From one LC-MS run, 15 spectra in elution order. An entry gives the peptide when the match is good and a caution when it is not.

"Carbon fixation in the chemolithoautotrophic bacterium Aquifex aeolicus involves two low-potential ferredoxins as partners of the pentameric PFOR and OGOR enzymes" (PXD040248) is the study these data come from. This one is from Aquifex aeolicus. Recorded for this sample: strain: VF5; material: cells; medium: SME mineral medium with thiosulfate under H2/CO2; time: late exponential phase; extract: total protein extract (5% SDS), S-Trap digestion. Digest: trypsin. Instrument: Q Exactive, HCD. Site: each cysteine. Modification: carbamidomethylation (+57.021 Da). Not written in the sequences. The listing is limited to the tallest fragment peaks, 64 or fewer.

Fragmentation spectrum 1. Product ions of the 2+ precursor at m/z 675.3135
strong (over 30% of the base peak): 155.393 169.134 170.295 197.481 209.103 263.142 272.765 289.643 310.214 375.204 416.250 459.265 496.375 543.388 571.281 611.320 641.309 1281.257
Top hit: unidentified
Precursor neutral mass: 1348.612 Da

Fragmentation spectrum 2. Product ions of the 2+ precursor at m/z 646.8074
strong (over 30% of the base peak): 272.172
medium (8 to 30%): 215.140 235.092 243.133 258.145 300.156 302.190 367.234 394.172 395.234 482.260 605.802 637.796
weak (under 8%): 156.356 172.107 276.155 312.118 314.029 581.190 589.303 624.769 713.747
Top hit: unknown
Precursor neutral mass: 1291.600 Da

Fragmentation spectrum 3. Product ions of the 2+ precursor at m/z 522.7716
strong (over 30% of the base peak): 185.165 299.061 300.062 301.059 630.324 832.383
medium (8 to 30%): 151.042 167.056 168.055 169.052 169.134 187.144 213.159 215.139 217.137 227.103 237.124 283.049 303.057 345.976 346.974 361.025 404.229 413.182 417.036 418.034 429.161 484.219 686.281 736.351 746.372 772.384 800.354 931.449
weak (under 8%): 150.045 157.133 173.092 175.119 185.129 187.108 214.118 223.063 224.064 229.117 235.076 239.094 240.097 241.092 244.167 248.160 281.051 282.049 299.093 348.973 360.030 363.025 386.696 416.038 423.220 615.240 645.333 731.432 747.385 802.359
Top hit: no peptide assigned
Precursor neutral mass: 1043.529 Da

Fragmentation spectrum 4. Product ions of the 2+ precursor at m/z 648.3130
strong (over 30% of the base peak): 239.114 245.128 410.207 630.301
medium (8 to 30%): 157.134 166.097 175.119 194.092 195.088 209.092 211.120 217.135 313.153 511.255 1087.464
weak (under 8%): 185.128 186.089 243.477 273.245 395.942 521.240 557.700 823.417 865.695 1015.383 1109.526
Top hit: unknown
Precursor neutral mass: 1294.611 Da

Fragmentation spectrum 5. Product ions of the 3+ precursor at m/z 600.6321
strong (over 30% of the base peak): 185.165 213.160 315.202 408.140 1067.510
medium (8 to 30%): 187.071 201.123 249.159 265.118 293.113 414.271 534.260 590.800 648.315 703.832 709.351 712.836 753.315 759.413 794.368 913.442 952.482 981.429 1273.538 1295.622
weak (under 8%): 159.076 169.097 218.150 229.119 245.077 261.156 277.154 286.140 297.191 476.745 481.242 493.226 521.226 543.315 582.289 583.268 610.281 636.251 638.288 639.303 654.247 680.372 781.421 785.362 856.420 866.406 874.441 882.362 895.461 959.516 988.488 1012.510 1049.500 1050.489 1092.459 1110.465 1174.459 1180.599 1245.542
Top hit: none found
Precursor neutral mass: 1798.874 Da

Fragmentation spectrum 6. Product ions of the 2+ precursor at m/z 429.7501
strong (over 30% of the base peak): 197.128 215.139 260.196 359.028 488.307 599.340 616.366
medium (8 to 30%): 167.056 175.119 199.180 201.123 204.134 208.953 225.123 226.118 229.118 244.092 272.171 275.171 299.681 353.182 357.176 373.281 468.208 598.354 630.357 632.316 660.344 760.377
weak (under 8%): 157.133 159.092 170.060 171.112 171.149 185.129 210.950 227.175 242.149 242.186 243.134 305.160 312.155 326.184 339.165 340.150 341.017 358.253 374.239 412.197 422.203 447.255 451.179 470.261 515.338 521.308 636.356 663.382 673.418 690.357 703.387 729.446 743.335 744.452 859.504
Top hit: ELQDILK (prob. 0.95)
Cleavages seen: 5 of 6
Protein: 3-isopropylmalate dehydratase small subunit (leuD, O67399)
Protein positions: 147-153
Precursor neutral mass: 857.486 Da
Peak identities: y5-NH3 at 599.34; y4 at 488.31; y2 at 260.20; y5 at 616.37; a2 at 215.14; b2-H2O at 225.12; b4-H2O at 468.21; b3-H2O at 353.18; y3 at 373.28; internal QD at 244.09; internal LQD at 357.18; y5-H2O at 598.35; internal IL-CO at 199.18; internal DI at 229.12; y5-H2O^2 at 299.68; internal DI-CO at 201.12; internal LQ at 242.15; y6 at 729.45; internal IL at 227.18; internal LQDI at 470.26; y2-H2O at 242.19; b2 at 243.13

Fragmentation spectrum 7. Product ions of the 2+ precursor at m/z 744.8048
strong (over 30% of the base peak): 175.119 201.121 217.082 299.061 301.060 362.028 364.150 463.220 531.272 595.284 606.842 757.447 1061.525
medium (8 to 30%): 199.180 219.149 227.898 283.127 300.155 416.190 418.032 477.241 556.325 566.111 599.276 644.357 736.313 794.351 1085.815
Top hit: unknown
Precursor neutral mass: 1487.595 Da

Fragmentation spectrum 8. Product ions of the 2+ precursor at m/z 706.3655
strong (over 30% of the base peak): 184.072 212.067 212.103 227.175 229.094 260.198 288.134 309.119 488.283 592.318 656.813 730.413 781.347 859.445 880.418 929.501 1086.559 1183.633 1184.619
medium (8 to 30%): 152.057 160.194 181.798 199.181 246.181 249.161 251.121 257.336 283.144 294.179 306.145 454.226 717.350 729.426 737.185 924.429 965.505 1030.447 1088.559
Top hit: NNPNLENLQDLK (prob. 0.70)
Precursor neutral mass: 1410.716 Da
Peak identities: y10 at 1183.63; y10^2 at 592.32; y9 at 1086.56; y7 at 859.45; b2-NH3 at 212.07; b2 at 229.09; y6 at 730.41; b3-NH3 at 309.12; y2 at 260.20

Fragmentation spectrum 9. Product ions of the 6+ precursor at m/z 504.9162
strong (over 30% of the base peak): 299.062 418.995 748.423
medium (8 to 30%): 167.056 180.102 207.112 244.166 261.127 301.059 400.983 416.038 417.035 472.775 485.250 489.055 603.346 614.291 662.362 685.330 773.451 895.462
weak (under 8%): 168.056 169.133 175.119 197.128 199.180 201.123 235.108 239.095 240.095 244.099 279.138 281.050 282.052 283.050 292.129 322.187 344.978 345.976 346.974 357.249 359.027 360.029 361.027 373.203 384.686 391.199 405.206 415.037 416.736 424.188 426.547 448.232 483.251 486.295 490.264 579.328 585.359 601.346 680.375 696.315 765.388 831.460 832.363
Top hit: unknown
Precursor neutral mass: 3023.454 Da

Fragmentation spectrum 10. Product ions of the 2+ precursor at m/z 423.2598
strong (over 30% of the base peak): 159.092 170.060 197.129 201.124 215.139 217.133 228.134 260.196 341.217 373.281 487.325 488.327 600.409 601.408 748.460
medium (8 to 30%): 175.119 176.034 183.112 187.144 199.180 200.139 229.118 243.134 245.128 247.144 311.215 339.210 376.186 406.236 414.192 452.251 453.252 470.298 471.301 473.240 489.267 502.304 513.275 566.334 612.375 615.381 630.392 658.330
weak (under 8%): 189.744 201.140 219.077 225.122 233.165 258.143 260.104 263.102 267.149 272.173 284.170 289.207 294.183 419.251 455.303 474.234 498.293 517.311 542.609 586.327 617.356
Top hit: PFVEILK (prob. 0.35)
Precursor neutral mass: 844.505 Da
Peak identities: y2 at 260.20; y6 at 748.46; a2 at 217.13; y3 at 373.28; b2 at 245.13; b4 at 473.24; b5 at 586.33

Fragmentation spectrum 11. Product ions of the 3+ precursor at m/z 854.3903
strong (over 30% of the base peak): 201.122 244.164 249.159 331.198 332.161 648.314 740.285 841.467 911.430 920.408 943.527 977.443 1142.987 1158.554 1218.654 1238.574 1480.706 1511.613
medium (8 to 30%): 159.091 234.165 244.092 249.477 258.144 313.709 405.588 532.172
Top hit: none found
Precursor neutral mass: 2560.149 Da

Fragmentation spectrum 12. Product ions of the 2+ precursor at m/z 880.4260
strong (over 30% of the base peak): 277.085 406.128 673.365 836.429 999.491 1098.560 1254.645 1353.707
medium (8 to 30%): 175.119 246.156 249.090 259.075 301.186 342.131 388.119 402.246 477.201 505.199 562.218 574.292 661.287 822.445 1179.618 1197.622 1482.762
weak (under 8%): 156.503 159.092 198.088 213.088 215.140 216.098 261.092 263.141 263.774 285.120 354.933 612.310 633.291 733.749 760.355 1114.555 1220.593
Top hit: not identified
Precursor neutral mass: 1758.837 Da
Seems to contain ions of: M[Oxidation]EEVGVVYYVGDGVAR [z=2] - y1 at 175.12; y2 at 246.16; b2 at 277.09; y4 at 402.25; b3 at 406.13; b4 at 505.20; b5 at 562.22; y6 at 574.29; b6 at 661.29; y7 at 673.37; b7 at 760.36; y8 at 836.43; y9 at 999.49; y10 at 1098.56; y11 at 1197.62; y12 at 1254.65; y13 at 1353.71; y14 at 1482.76

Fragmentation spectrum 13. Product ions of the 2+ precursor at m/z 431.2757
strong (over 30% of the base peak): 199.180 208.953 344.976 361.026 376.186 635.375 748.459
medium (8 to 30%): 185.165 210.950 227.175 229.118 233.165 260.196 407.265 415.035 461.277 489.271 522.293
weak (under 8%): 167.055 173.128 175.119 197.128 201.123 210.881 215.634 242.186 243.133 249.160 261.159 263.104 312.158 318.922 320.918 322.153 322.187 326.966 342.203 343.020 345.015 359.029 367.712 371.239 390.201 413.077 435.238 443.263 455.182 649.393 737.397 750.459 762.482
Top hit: IILDFLK (prob. 0.90)
Cleavages seen: 5 of 6
Protein: 8-OXO-dGTPase domain (MutT domain) (mutT, O67435)
Protein positions: 130-136
Precursor neutral mass: 860.537 Da
Peak identities: y5 at 635.38; a2 at 199.18; y6 at 748.46; internal LDF at 376.19; y3 at 407.27; y2 at 260.20; b2 at 227.18; y4 at 522.29; internal ILDF at 489.27; internal LD at 229.12; internal FL-CO at 233.17; internal ILD at 342.20; internal DF at 263.10; internal FL at 261.16; internal LD-CO at 201.12; y2-H2O at 242.19

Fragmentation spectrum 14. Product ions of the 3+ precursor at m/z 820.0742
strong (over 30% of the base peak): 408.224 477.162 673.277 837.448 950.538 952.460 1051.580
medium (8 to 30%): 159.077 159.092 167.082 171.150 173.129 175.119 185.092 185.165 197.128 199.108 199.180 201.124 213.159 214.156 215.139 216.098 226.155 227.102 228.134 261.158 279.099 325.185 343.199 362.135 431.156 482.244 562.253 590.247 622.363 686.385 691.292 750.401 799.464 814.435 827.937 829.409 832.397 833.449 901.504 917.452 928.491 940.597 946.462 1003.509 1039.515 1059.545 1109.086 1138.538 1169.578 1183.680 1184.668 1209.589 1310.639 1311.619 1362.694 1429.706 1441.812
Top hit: no confident match
Precursor neutral mass: 2457.201 Da

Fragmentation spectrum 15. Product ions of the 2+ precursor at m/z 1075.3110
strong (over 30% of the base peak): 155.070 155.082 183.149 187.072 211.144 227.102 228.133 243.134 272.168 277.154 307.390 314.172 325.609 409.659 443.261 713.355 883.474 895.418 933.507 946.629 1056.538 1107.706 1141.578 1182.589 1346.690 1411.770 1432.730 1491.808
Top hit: no confident match
Precursor neutral mass: 2148.607 Da